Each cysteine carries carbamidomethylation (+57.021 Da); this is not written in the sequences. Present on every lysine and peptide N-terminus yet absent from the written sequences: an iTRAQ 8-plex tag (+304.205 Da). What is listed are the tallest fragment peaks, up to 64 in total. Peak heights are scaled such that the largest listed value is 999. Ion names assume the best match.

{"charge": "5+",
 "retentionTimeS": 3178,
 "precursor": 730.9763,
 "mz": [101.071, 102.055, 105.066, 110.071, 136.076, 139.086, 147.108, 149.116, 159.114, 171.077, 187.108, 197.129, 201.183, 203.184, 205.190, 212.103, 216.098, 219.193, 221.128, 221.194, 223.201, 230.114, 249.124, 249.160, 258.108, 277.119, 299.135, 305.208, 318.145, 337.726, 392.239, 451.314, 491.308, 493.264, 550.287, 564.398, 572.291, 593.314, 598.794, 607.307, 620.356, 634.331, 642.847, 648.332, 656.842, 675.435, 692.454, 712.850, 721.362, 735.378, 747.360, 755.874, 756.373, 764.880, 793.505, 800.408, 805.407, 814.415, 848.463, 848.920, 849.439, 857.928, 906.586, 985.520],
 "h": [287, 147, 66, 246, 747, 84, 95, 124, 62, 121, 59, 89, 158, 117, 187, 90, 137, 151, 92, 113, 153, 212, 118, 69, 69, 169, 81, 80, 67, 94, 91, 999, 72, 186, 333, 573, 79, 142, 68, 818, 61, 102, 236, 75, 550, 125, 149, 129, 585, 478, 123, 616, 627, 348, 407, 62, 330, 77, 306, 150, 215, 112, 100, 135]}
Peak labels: 451.314 (y1) | 564.398 (y2) | 692.454 (y3) | 793.505 (y4) | 906.586 (y5) | 392.239 (b1) | 491.308 (b2) | 620.356 (b3) | 735.378 (b4) | 848.463 (b5) | 985.520 (b6) | 493.264 (b6++) | 550.287 (b7++) | 607.307 (b8++) | 656.842 (b9++) | 721.362 (b10++) | 764.880 (b11++) | 814.415 (b12++) | 857.928 (b13++) | 675.435 (y3-NH3) | 598.794 (b8-NH3++) | 648.332 (b9-NH3++) | 712.850 (b10-NH3++) | 755.874 (b11-H2O++) | 756.373 (b11-NH3++) | 805.407 (b12-H2O++) | 848.920 (b13-H2O++) | 159.114 (internal SV-CO) | 187.108 (internal SV) | 212.103 (internal QT-H2O) | 216.098 (internal SQ) | 221.128 (internal TF-CO) | 230.114 (internal QT) | 249.124 (internal TF) | 277.119 (internal FE) | 101.071 (imm. Q) | 102.055 (imm. E) | 110.071 (imm. H) | 136.076 (imm. Y)
Ranked matches:
1. SVEDLHNNVESVSQTSSSTFEYITQLK - near certain, 99%
PTMs: only the fixed ones
Theoretical neutral mass: 3649.8573 Da
Intensity explained: 79%
Protein match: Fibrinogen beta chain (FGB, A0A452ENA3)
Measured neutral mass: 3649.845 Da

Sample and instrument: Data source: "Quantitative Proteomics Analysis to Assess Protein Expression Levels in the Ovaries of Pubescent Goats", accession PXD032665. Sample source (organism): Capra hircus. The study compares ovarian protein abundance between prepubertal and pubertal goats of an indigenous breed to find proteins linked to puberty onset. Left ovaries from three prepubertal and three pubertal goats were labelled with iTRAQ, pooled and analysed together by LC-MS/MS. Conditions of this sample: strain: Anhui white goat; material: ovary; itraq mix: prepubertal and pubertal ovaries. The protease here was trypsin. The instrument in this experiment was Q Exactive HF.